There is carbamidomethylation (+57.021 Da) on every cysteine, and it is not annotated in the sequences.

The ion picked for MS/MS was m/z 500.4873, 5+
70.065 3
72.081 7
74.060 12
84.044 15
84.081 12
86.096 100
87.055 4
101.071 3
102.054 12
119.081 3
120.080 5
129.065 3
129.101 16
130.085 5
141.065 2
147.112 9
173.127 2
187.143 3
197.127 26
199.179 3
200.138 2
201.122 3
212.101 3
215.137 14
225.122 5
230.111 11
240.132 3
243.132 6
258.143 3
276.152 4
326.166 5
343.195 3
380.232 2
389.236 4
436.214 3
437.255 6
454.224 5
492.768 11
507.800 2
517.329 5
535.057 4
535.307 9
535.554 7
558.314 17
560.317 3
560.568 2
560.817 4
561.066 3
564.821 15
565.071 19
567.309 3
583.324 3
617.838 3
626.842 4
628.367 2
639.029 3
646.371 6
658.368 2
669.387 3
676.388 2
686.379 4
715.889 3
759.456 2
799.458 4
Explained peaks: [(72.08, "V immonium"), (74.06, "y1++"), (84.04, "E-H2O immonium"), (84.08, "K-NH3 immonium"), (86.10, "L/I immonium"), (87.06, "N immonium"), (101.07, "Q immonium"), (102.05, "a1"), (129.10, "y1-H2O"), (130.09, "y1-NH3"), (147.11, "y1"), (173.13, "internal SL-CO"), (201.12, "internal SL"), (212.10, "internal TQ-H2O"), (215.14, "a2"), (225.12, "b2-H2O"), (230.11, "internal TQ"), (243.13, "b2"), (258.14, "y2-H2O"), (276.15, "y2"), (326.17, "b3-H2O"), (343.20, "internal LTQ"), (380.23, "y6++"), (389.24, "y3"), (437.26, "y7++"), (454.22, "b4-H2O"), (492.77, "y8-H2O++"), (517.33, "y4"), (558.31, "y9++"), (567.31, "b5-H2O"), (583.32, "b10-H2O++"), (626.84, "b11-H2O++"), (628.37, "y5-H2O"), (646.37, "y5"), (658.37, "y11++"), (676.39, "y17+++"), (715.89, "y12++"), (759.46, "y6")]
Peptide matches: {"ELTQIKQKVDSLLENLEKIEK": "almost certain"}
Mods: none
Chemical formula: C110H192N28O37
Theoretical neutral mass: 2497.4003 Da
Precursor mass error: -0.1 ppm
Bond coverage: 12 of 20
Order not shown by the fragments: E1-L2, T3-Q4, I5-V9, S11-L12, L13-E14

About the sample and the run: Species: Homo sapiens. MS2 fragmentation method: HCD.